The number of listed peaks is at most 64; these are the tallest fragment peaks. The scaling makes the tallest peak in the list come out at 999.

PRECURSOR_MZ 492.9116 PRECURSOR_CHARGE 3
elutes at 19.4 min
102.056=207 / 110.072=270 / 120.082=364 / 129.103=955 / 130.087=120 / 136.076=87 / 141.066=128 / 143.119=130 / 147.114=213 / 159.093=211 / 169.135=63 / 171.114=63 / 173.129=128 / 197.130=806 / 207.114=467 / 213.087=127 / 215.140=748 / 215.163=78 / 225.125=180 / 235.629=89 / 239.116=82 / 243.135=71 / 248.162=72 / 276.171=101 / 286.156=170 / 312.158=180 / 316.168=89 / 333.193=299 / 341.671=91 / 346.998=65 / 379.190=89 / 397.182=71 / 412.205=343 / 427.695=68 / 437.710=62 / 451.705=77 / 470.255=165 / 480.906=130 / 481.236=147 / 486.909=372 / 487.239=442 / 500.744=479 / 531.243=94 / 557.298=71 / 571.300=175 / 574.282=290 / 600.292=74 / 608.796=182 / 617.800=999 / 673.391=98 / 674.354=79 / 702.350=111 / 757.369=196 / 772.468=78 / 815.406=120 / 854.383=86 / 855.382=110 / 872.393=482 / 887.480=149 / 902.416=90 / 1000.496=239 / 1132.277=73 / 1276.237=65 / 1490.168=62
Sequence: ELSFKDGETHWK (0.99)
Intensity explained: 72% | Bonds covered: 10 of 11 | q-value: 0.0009 | Precursor neutral mass: 1475.713 Da | Order not fixed by the main ion series: G7-E8
Matched peaks: {"y10++": 617.80, "y1-H2O": 129.10, "a2": 215.14, "y7": 872.39, "y8++": 500.74, "parent-NH3+++": 487.24, "parent-H2O+++": 486.91, "imm F": 120.08, "y10+++": 412.21, "y2": 333.19, "y9++": 574.28, "imm H": 110.07, "y8": 1000.50, "y1": 147.11, "imm W": 159.09, "a1": 102.06, "y6": 757.37, "y10-H2O++": 608.80, "b2-H2O": 225.13, "b3-H2O": 312.16, "y4": 571.30, "y4++": 286.16, "y3": 470.26, "y1-NH3": 130.09, "b6-H2O": 702.35, "y7-NH3": 855.38, "internal FK": 276.17, "y5-H2O++": 341.67, "y2-NH3": 316.17, "y3++": 235.63, "y6++": 379.19, "y7-H2O": 854.38, "internal TH": 239.12, "y11++": 674.35, "b2": 243.14, "y7-H2O++": 427.70}

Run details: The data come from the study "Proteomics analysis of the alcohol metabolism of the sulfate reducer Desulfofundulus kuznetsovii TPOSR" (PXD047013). This one is from Desulfofundulus sp. TPOSR. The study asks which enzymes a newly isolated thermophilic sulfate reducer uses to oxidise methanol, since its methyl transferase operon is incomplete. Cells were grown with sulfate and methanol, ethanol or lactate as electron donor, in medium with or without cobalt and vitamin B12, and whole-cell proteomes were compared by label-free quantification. Recorded for this sample: strain: TPOSR (DSM 110707); genome: GCF_011393055.1; material: cells; treatment: methanol (20 mM) as electron donor; time: mid-exponential phase. The proteins had been digested by trypsin. The mass spectrometer used was Orbitrap Exploris 480, with HCD as the fragmentation method.